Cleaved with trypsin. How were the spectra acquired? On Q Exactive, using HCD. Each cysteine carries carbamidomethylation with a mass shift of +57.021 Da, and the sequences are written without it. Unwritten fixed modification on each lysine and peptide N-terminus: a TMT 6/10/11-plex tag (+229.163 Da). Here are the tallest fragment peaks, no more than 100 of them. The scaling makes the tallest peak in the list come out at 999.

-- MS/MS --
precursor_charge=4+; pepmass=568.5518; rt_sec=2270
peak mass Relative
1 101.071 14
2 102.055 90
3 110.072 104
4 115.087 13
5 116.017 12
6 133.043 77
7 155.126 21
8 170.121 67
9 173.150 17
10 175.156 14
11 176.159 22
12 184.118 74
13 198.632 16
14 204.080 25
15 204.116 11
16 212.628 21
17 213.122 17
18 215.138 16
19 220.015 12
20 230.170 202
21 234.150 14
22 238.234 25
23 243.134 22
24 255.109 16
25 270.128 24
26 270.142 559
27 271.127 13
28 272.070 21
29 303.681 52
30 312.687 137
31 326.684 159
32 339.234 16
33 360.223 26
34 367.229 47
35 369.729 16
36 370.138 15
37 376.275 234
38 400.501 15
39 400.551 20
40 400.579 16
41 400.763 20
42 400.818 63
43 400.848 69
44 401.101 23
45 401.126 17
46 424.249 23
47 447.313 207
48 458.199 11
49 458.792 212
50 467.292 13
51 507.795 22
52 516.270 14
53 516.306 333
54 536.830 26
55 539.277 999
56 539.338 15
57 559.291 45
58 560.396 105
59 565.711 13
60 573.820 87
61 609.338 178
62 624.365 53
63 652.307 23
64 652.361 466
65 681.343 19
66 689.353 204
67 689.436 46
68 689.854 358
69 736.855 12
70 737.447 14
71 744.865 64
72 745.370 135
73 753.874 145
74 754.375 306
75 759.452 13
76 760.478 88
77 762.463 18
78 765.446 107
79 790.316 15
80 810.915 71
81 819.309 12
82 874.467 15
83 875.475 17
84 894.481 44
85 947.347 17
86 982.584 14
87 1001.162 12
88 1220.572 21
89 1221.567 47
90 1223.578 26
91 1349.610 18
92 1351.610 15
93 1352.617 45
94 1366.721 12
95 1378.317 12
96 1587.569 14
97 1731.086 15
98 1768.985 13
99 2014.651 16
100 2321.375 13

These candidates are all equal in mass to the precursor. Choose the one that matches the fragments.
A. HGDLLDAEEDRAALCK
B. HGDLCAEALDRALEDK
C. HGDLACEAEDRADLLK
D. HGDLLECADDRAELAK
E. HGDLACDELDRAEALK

(D)
b and y ions matched in the spectrum: 11 for A, 9 for B, 9 for C, 21 for D and 14 for E.

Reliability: 99%
Fragment annotation:
mz,ion
102.06,imm E
110.07,imm H
133.04,imm C(cam)
184.12,b1^2
212.63,b2^2
215.14,internal LE-CO
230.17,intact tag
243.13,internal LE
270.14,b3^2
326.68,b4^2
339.23,a1
367.23,b1
376.28,y1
424.25,b2
447.31,y2
458.20,internal ADDR
458.79,y6^2
507.80,y7-NH3^2
516.31,y7^2
539.28,b3
560.40,y3
573.82,y8^2
609.34,y9^2
624.37,a4
652.36,b4
689.35,y10^2
689.44,y4
737.45,a5
744.87,y11-H2O^2
753.87,y11^2
760.48,y5
765.45,b5
894.48,b6